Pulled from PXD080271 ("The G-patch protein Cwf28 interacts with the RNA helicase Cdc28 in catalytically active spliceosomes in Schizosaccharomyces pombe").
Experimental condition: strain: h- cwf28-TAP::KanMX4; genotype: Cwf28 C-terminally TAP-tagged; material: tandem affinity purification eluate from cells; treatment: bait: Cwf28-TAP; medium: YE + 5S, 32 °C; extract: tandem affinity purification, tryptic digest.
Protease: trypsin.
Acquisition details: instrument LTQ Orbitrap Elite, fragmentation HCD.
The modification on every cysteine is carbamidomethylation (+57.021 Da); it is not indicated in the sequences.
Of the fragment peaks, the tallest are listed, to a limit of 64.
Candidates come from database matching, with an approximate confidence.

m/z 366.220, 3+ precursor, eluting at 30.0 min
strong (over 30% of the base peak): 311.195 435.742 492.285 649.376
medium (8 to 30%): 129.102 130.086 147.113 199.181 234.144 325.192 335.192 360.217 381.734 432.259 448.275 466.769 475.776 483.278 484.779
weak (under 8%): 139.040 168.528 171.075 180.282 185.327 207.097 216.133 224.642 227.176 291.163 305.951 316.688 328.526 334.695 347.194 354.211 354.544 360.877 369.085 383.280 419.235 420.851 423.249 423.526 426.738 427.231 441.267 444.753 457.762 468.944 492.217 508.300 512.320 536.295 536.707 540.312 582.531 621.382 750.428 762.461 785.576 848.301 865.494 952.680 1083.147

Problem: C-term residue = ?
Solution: K, that is, lysine.

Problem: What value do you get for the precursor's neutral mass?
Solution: 1095.638 Da [(m/z − 1.00728) × 3].

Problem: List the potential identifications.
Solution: IIREHLTSK (0.99)

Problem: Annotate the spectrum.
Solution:
492.29  y_8^2
649.38  b_5
435.74  y_7^2
335.19  y_3
325.19  b_5^2
360.22  precursor-18^3
129.10  y_1-18
448.28  y_4
234.14  y_2
432.26  b_7^2
381.73  b_6^2
147.11  y_1
483.28  y_8-18^2
475.78  b_8^2
130.09  y_1-17
466.77  b_8-18^2
199.18  a_2
423.25  b_7-18^2
224.64  y_4^2
762.46  b_6
427.23  y_7-17^2
426.74  y_7-18^2
216.13  y_2-18
512.32  b_4
621.38  a_5
536.30  int. IREH
328.53  y_8^3
227.18  b_2
383.28  b_3